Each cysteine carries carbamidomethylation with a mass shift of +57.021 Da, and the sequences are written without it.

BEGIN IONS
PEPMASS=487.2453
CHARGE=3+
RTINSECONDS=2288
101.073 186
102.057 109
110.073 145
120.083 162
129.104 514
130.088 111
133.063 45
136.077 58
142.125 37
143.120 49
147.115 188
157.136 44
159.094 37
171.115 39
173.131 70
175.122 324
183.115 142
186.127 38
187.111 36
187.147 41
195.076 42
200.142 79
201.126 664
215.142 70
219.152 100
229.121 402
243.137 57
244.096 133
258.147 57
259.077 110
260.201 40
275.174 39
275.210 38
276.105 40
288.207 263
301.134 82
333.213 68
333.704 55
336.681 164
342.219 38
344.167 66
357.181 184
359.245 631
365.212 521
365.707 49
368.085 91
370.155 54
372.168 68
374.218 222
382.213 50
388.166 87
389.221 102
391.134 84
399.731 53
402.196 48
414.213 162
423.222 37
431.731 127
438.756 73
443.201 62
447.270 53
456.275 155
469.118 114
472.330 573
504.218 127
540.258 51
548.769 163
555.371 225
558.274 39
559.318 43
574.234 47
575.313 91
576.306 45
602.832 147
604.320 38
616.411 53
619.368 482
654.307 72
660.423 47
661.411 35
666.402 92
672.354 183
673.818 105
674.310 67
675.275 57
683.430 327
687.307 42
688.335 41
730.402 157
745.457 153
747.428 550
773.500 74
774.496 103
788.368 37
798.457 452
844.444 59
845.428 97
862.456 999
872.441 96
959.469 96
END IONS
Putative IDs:
  LSYHGETPWNQK | secure
Formula: C66H94N18O20; Intensity explained: 24%; Backbone bonds with an ion: 10 of 11; Protein match: Ribosomal protein S18-alanine N-acetyltransferase (rimI, A0AAW9K952); Location: 66-77
Matched peaks: imm Q = 101.073, imm E = 102.057, imm H = 110.073, y1-18 = 129.104, y1-17 = 130.088, imm Y = 136.077, y1 = 147.115, imm W = 159.094, a2 = 173.131, b2-18 = 183.115, b2 = 201.126, y2-17 = 258.147, y2 = 275.174, y5^2 = 336.681, b6^2 = 344.167, y3 = 389.221, b5-18 = 540.258, y9^2 = 548.769, b5 = 558.274, y5 = 672.354, y11^2 = 673.818, b7 = 788.368, y8 = 959.469

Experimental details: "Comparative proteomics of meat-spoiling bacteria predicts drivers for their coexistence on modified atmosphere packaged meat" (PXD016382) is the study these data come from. Recorded for this sample: material: bacterial cells; medium: meat simulation medium; time: exponential growth phase. Proteins were cut into peptides with trypsin. Instrument: Q Exactive HF-X (fragmentation by HCD).